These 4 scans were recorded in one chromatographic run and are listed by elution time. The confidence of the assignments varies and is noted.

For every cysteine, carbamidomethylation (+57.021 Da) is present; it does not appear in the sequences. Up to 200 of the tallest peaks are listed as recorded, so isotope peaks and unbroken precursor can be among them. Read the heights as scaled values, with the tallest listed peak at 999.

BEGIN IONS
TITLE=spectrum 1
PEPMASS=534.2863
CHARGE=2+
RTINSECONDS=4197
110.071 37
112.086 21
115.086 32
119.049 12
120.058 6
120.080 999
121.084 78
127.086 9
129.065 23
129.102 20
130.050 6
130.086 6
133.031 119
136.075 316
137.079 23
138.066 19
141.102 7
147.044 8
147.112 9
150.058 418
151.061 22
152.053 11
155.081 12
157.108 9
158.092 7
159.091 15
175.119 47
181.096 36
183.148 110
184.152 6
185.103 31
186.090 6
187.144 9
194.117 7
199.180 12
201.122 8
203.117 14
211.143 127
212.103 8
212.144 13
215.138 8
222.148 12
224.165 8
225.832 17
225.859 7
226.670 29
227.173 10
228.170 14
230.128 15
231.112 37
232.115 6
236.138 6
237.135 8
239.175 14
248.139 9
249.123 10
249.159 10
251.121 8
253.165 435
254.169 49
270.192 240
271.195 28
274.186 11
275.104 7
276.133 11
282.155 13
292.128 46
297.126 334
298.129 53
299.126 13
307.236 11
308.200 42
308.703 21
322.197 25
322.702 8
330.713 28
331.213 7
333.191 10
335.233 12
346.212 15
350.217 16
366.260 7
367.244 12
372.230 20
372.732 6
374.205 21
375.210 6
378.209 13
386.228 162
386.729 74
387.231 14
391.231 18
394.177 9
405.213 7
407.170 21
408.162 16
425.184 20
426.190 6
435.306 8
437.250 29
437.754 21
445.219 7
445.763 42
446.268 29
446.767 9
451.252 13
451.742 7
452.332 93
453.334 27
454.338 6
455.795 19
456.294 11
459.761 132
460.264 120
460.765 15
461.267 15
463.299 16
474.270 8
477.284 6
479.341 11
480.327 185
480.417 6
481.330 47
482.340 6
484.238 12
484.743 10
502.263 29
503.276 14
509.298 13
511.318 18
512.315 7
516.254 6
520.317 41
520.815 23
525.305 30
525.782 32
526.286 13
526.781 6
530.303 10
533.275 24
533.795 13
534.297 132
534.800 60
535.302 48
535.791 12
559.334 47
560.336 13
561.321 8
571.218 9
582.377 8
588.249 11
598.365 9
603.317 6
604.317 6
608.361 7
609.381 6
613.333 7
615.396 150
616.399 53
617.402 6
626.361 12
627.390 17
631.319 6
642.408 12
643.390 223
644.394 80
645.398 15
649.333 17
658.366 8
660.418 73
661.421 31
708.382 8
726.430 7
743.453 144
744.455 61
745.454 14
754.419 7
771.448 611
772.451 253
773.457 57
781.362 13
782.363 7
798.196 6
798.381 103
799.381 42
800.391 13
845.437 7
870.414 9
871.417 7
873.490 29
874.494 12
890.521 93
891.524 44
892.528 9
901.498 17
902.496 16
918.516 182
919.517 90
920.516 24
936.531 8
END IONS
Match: LRPLYQFM
Probability correct: 0.99
Termini: one end was not made by the enzyme
Residues whose order the peaks leave open: L1-R2
Marked peaks: 112.09 = imm R-NH3, 120.08 = imm F, 121.08 = imm F+i, 136.08 = imm Y, 137.08 = imm Y+i, 150.06 = y1, 151.06 = y1+i, 183.15 = internal-PL-CO, 184.15 = internal-PL-CO+i, 211.14 = internal-PL, 212.14 = internal-PL+i, 248.14 = internal-QF-CO, 253.17 = b2-NH3, 254.17 = b2-NH3+i, 270.19 = b2, 271.20 = b2+i, 276.13 = internal-QF, 292.13 = internal-YQ, 297.13 = y2, 298.13 = y2+i, 322.20 = b5²⁺, 322.70 = b5²⁺+i, 350.22 = b3-NH3, 367.24 = b3, 374.21 = internal-PLY, 375.21 = internal-PLY+i, 386.23 = b6²⁺, 386.73 = b6²⁺+i, 387.23 = b6²⁺+2i, 405.21 = internal-LYQ, 407.17 = y3-H2O, 425.18 = y3, 426.19 = y3+i, 451.25 = b7-NH3²⁺, 452.33 = a4, 453.33 = a4+i, 454.34 = a4+2i, 459.76 = b7²⁺, 460.26 = b7²⁺+i, 460.77 = b7²⁺+2i, 461.27 = b7²⁺+3i, 463.30 = b4-NH3, 480.33 = b4, 481.33 = b4+i, 502.26 = internal-PLYQ, 530.30 = internal-RPLY, 571.22 = y4-NH3, 588.25 = y4, 615.40 = a5, 616.40 = a5+i, 617.40 = a5+2i, 626.36 = b5-NH3, 643.39 = b5, 644.39 = b5+i, 645.40 = b5+2i, 649.33 = internal-PLYQF, 743.45 = a6, 744.46 = a6+i, 745.45 = a6+2i, 754.42 = b6-NH3, 771.45 = b6, 772.45 = b6+i, 773.46 = b6+2i, 781.36 = y6-NH3, 782.36 = y6-NH3+i, 798.38 = y6, 799.38 = y6+i, 800.39 = y6+2i, 890.52 = a7, 891.52 = a7+i, 892.53 = a7+2i, 901.50 = b7-NH3, 902.50 = b7-NH3+i, 918.52 = b7, 919.52 = b7+i, 920.52 = b7+2i

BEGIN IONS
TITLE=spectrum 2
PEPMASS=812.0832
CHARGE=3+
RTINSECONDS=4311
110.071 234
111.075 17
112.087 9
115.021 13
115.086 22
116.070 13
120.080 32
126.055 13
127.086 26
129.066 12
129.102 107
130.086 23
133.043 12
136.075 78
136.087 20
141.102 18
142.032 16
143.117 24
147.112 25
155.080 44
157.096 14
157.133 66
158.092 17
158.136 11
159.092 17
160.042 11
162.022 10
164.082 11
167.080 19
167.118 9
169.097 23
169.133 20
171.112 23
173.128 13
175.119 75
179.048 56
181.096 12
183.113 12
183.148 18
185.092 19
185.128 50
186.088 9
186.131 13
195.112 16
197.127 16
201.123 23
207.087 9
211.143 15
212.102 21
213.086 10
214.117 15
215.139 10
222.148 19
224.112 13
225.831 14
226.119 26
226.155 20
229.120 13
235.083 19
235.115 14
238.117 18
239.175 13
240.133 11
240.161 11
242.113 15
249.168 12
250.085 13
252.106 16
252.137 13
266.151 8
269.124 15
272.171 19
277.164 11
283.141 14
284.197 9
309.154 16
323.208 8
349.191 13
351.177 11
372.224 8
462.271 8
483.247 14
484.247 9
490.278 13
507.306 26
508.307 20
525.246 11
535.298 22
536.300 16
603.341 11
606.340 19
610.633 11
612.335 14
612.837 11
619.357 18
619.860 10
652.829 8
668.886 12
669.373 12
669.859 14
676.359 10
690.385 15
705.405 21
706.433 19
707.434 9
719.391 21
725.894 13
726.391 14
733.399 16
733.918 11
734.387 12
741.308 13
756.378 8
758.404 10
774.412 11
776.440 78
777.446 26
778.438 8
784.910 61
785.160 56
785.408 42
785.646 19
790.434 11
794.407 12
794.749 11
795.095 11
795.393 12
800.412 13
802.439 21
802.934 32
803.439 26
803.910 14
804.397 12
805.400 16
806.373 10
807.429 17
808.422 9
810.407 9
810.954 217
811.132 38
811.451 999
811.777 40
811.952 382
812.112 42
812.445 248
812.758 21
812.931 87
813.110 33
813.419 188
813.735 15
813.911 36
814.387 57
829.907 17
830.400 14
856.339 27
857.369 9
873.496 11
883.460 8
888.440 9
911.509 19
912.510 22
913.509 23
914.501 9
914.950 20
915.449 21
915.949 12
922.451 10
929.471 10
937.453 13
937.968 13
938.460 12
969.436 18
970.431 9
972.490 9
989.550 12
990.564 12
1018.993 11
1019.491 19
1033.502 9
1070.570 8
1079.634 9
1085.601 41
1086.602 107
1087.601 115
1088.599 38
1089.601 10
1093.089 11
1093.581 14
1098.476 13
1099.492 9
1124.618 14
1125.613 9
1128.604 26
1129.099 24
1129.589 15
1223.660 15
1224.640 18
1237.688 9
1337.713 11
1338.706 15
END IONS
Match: AVVAQHVAPPPGIVEIDSEKFAC
Probability correct: 0.99
Termini: one end was not made by the enzyme
Residues whose order the peaks leave open: A1-V2, V3-H6, P10-G12, I16-E19, K20-F21
Marked peaks: 110.07 = imm H, 111.08 = imm H+i, 120.08 = imm F, 133.04 = imm C(cam), 143.12 = a2, 171.11 = b2, 179.05 = y1, 250.09 = y2, 266.15 = internal-APP, 323.21 = b4-H2O, 462.27 = internal-PPPGI, 525.25 = y4, 606.34 = b6, 619.36 = b13²⁺, 619.86 = b13²⁺+i, 668.89 = b14²⁺, 705.41 = b7, 776.44 = b8, 777.45 = b8+i, 829.91 = y15²⁺, 873.50 = b9, 914.95 = y17²⁺, 915.45 = y17²⁺+i, 915.95 = y17²⁺+2i, 969.44 = y8, 970.43 = y8+i, 1093.09 = b21²⁺, 1098.48 = y9, 1124.62 = b12, 1125.61 = b12+i, 1128.60 = b22²⁺, 1129.10 = b22²⁺+i

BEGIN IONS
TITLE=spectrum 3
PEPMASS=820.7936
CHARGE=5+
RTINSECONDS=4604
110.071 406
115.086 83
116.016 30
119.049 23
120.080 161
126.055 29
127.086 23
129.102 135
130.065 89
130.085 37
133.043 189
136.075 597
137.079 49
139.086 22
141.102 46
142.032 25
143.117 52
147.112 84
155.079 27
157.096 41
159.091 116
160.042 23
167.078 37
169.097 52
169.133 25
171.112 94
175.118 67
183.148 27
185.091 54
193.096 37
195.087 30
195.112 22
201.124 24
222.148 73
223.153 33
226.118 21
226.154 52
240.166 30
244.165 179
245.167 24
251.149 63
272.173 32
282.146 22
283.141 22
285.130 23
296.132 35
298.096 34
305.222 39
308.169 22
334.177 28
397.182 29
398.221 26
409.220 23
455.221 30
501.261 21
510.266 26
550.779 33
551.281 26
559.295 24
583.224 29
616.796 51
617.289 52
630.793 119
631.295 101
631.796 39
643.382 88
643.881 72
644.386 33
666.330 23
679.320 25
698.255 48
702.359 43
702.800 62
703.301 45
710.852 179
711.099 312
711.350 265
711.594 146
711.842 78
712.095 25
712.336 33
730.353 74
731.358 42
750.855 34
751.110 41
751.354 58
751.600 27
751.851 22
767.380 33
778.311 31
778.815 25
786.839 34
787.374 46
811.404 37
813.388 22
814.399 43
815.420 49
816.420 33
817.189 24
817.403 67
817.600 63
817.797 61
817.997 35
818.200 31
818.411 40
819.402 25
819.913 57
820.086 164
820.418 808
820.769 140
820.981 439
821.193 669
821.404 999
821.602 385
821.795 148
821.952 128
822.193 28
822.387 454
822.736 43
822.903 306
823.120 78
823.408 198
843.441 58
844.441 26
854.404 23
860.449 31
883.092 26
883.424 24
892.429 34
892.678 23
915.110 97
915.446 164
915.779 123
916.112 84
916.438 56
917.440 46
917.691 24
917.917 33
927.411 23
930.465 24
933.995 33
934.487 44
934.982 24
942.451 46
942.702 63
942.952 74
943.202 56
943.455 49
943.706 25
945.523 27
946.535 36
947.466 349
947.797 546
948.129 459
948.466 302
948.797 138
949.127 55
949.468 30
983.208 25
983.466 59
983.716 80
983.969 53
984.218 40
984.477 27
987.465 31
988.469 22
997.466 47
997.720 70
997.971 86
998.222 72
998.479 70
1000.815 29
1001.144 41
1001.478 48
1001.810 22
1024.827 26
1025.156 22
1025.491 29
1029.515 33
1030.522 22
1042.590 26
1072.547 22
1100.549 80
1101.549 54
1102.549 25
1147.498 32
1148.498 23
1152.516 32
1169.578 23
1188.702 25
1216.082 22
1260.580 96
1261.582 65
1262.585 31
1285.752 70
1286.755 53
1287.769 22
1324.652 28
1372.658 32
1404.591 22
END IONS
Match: LGYTTGHIWACPPSEGDDYIFHCHPPD[Dehydrated]QKIPKPKR
Probability correct: 0.35
Marked peaks: 110.07 = imm H, 120.08 = imm F, 133.04 = imm C(cam), 136.08 = imm Y, 137.08 = imm Y+i, 143.12 = a2, 159.09 = imm W, 171.11 = b2, 175.12 = y1, 282.15 = internal-PPS, 308.17 = internal-GHI, 334.18 = b3, 397.18 = internal-TTGH, 398.22 = internal-IFH, 409.22 = internal-TGHI, 550.78 = b10²⁺, 551.28 = b10²⁺+i, 630.79 = b11²⁺, 631.30 = b11²⁺+i, 631.80 = b11²⁺+2i, 643.38 = y11²⁺, 643.88 = y11²⁺+i, 644.39 = y11²⁺+2i, 679.32 = b12²⁺, 702.36 = a7, 730.35 = b7, 731.36 = b7+i, 817.19 = prec-H2O⁵⁺, 817.40 = prec-NH3⁵⁺, 817.60 = prec-NH3⁵⁺+i, 817.80 = prec-NH3⁵⁺+2i, 818.00 = prec-NH3⁵⁺+3i, 843.44 = b8, 844.44 = b8+i, 860.45 = y14²⁺, 915.11 = y23³⁺, 915.45 = y23³⁺+i, 915.78 = y23³⁺+2i, 916.11 = y23³⁺+3i, 934.00 = y15²⁺, 947.47 = y24³⁺, 947.80 = y24³⁺+i, 948.13 = y24³⁺+2i, 948.47 = y24³⁺+3i, 1000.82 = y25³⁺, 1001.14 = y25³⁺+i, 1001.48 = y25³⁺+2i, 1001.81 = y25³⁺+3i, 1029.52 = b9, 1030.52 = b9+i, 1072.55 = a10, 1100.55 = b10, 1101.55 = b10+i, 1102.55 = b10+2i, 1188.70 = y10, 1260.58 = b11, 1261.58 = b11+i, 1262.59 = b11+2i, 1285.75 = y11, 1286.76 = y11+i, 1287.77 = y11+2i

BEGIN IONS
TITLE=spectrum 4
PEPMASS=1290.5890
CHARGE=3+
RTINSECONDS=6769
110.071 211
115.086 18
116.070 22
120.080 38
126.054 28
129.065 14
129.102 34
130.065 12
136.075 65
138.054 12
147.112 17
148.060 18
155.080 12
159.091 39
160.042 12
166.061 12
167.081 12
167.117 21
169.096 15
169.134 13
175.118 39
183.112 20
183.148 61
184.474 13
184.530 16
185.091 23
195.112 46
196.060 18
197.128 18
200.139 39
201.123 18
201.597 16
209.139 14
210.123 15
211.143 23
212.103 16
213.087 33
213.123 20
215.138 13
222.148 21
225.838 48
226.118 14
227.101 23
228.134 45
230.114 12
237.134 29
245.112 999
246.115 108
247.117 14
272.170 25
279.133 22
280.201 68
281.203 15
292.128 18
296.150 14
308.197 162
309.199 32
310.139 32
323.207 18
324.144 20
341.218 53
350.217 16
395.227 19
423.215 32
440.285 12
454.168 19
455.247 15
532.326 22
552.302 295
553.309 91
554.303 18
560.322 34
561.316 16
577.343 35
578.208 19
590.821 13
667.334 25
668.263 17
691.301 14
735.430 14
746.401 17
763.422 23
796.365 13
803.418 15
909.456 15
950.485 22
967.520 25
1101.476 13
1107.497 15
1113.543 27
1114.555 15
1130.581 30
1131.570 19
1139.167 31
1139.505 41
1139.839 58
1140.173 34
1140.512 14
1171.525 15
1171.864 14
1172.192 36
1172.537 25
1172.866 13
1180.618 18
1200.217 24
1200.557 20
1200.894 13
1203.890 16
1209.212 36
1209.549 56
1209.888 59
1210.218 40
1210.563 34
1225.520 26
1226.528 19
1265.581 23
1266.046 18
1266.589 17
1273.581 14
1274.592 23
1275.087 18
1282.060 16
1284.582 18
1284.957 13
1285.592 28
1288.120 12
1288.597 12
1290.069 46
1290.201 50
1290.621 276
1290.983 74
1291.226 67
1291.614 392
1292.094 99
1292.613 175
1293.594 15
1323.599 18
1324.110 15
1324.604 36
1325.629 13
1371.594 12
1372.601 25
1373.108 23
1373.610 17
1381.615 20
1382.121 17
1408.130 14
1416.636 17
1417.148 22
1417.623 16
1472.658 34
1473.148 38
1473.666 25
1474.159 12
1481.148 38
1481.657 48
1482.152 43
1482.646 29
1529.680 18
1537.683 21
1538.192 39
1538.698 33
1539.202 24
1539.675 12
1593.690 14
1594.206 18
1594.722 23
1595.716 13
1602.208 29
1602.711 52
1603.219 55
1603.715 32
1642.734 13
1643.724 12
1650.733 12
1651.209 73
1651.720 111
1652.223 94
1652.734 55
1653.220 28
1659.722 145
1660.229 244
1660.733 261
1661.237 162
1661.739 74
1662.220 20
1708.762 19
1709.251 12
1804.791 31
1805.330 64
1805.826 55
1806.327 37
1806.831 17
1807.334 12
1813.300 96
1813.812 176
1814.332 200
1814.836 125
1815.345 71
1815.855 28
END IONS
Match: QVLVHWGFYPDSYDTWVHSNDVDAEIEDPPIPE
Probability correct: 0.90
Termini: one end was not made by the enzyme
Residues whose order the peaks leave open: Q1-V2, G7-F8, P10-V22, D23-A24, P30-I31
Marked peaks: 110.07 = imm H, 120.08 = imm F, 136.08 = imm Y, 148.06 = y1, 159.09 = imm W, 167.12 = internal-PP-CO, 183.15 = internal-PI-CO, 185.09 = internal-PD-CO, 195.11 = internal-PP, 200.14 = a2, 209.14 = internal-VH-CO, 210.12 = b2-H2O, 211.14 = internal-PI, 213.09 = internal-PD, 227.10 = y2-H2O, 228.13 = b2, 237.13 = internal-VH, 245.11 = y2, 246.12 = y2+i, 247.12 = y2+2i, 296.15 = internal-HW-CO, 308.20 = internal-PPI, 309.20 = internal-PPI+i, 310.14 = internal-DPP, 323.21 = b3-H2O, 324.14 = internal-HW, 341.22 = b3, 350.22 = internal-LVH, 423.22 = internal-VHW, 440.29 = b4, 454.17 = internal-HSND, 455.25 = y4, 552.30 = y5, 553.31 = y5+i, 560.32 = b5-NH3, 577.34 = b5, 578.21 = internal-PDSYD, 667.33 = y6, 735.43 = a6, 746.40 = b6-NH3, 763.42 = b6, 796.37 = y7, 803.42 = b7-NH3, 909.46 = y8, 950.49 = b8-NH3, 967.52 = b8, 1107.50 = b18-NH3²⁺, 1113.54 = b9-NH3, 1114.56 = b9-NH3+i, 1130.58 = b9, 1284.58 = prec-H2O³⁺, 1323.60 = b22²⁺, 1324.11 = b22²⁺+i, 1324.60 = b22²⁺+2i, 1325.63 = b11-NH3, 1372.60 = b23-NH3²⁺, 1373.11 = b23-NH3²⁺+i, 1373.61 = b23-NH3²⁺+2i, 1408.13 = b24-NH3²⁺, 1416.64 = b24²⁺, 1417.15 = b24²⁺+i, 1472.66 = b25-NH3²⁺, 1473.15 = b25-NH3²⁺+i, 1481.15 = b25²⁺, 1481.66 = b25²⁺+i, 1482.15 = b25²⁺+2i, 1482.65 = b25²⁺+3i, 1537.68 = b26²⁺, 1538.19 = b26²⁺+i, 1538.70 = b26²⁺+2i, 1539.20 = b26²⁺+3i, 1593.69 = b27-NH3²⁺, 1602.21 = b27²⁺, 1602.71 = b27²⁺+i, 1603.22 = b27²⁺+2i, 1603.72 = b27²⁺+3i, 1650.73 = b28-H2O²⁺, 1651.21 = b28-NH3²⁺, 1651.72 = b28-NH3²⁺+i, 1652.22 = b28-NH3²⁺+2i, 1652.73 = b28-NH3²⁺+3i, 1659.72 = b28²⁺, 1660.23 = b28²⁺+i, 1660.73 = b28²⁺+2i, 1661.24 = b28²⁺+3i, 1804.79 = b31-NH3²⁺, 1813.30 = b31²⁺, 1813.81 = b31²⁺+i

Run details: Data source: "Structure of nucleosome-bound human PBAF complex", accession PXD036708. Species: Homo sapiens. Conditions of this sample: strain: Expi293F; material: purified recombinant PBAF complex bound to acetylated nucleosome; treatment: DSS cross-linking with ADP-BeF3. Proteolysis was carried out with trypsin. The measurements used Q Exactive as the mass spectrometer and HCD for fragmentation.